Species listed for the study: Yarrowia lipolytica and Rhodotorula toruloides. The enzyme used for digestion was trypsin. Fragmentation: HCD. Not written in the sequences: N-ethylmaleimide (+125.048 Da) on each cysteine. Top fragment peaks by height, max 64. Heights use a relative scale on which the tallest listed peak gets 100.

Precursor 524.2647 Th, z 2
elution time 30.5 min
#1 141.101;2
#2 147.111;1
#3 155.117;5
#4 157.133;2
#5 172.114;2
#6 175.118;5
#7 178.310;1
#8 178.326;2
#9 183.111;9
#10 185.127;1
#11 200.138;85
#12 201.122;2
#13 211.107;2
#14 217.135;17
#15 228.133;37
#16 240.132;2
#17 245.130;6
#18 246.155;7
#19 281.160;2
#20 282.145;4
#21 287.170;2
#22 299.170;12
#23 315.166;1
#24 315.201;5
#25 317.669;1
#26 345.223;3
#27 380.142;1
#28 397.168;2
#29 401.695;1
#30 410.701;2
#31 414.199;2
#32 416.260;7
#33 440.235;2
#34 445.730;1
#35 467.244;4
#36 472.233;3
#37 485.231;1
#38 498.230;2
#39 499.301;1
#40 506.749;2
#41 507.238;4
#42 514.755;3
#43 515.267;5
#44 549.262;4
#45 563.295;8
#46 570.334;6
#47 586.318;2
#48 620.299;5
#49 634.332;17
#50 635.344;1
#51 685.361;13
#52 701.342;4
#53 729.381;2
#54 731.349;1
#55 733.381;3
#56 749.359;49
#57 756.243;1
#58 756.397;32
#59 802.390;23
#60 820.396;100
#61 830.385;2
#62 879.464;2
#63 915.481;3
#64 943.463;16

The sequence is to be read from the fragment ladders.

Precursor (2+) at m/z 524.2647: neutral mass 1046.515 Da.

y ladder (C-terminus first), start = water + proton (19.018):
y1 175.118: +156.100 = R
y2 246.155: +71.037 = A
y3 345.223: +99.068 = V
y4 416.260: +71.037 = A
y5 563.295: +147.035 = M(+15.99)
y6 634.332: +71.037 = A
y7 749.359: +115.027 = D
y8 820.396: +71.037 = A
Last y ion to whole peptide (MH+): 227.13 = a gap that fits A + R, or L/I + N, or Q + V (order open)

b series, N-terminal residue first, counted from a proton (1.007):
b2 228.133: +227.126 = a gap that fits A + R, or L/I + N, or Q + V (order open)
b3 299.170: +71.037 = A
b4 414.199: +115.029 = D
b5 485.231: +71.032 = A

Result: <gap 227.126>ADAM(ox)AVAR, incomplete where a mass is shown.

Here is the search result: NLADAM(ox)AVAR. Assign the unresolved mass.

227.126: NL, 227.127 by calculation
The peptide's calculated mass is 1046.518 Da.

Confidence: almost certain
Interpreted peaks:
| m/z | ion |
|---|---|
| 157.133 | internal-LA-CO |
| 175.118 | y1 |
| 185.127 | internal-LA |
| 200.138 | a2 |
| 211.107 | b2-NH3 |
| 228.133 | b2 |
| 246.155 | y2 |
| 281.160 | b3-H2O |
| 282.145 | b3-NH3 |
| 299.170 | b3 |
| 317.669 | y6++ |
| 345.223 | y3 |
| 397.168 | b4-NH3 |
| 401.695 | y8-H2O++ |
| 410.701 | y8++ |
| 414.199 | b4 |
| 416.260 | y4 |
| 467.244 | y9++ |
| 485.231 | b5 |
| 563.295 | y5 |
| 570.334 | y6-CH4SO |
| 634.332 | y6 |
| 685.361 | y7-CH4SO |
| 731.349 | y7-H2O |
| 749.359 | y7 |
| 756.397 | y8-CH4SO |
| 820.396 | y8 |
Apparently also in the isolation window: MLTDAAEPAK (2+), giving y1 147.111, b2 245.130, y3 315.201, y6 586.318, y7 701.342, y8 802.390